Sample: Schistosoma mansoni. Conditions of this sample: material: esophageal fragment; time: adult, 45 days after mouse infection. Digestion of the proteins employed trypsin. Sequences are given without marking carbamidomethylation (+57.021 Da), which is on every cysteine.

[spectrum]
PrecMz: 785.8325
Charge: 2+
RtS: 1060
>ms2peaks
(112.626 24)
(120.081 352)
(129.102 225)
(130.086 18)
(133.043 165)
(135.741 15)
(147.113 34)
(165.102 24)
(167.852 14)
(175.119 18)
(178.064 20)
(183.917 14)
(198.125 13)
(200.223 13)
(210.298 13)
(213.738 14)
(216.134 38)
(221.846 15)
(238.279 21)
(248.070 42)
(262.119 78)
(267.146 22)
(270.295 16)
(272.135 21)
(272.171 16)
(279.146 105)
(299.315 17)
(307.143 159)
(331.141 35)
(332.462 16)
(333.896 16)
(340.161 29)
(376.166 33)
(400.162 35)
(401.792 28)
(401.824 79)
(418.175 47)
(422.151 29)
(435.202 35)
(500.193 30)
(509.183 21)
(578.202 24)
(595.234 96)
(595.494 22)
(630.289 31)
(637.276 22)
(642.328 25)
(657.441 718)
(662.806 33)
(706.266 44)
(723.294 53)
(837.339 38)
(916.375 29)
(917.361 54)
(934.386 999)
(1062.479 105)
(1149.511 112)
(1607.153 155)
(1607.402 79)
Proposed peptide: GGFCSKPNQCQCK
Confidence in the match: 99%
PTMs: only the fixed ones; Molecular formula: C62H99N21O21S3; Theoretical neutral mass: 1569.6487 Da; Matched intensity: 63%; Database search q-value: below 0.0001; Organism: Schistosoma mansoni
Assignments: 120.081 (imm. F), 129.102 (y1-H2O+), 130.086 (y1-NH3+), 133.043 (imm. C(cam)), 147.113 (y1+), 198.125 (internal SK-H2O), 216.134 (internal SK), 248.070 (internal CS), 262.119 (b3+), 307.143 (y2+), 340.161 (internal PNQ), 376.166 (internal CSK), 418.175 (y3-NH3+), 422.151 (b4+), 435.202 (y3+), 500.193 (internal PNQC), 509.183 (b5+), 578.202 (y4-NH3+), 595.234 (y4+), 637.276 (b6+), 706.266 (y5-NH3+), 723.294 (y5+), 837.339 (y6+), 917.361 (y7-NH3+), 934.386 (y7+), 1062.479 (y8+), 1149.511 (y9+)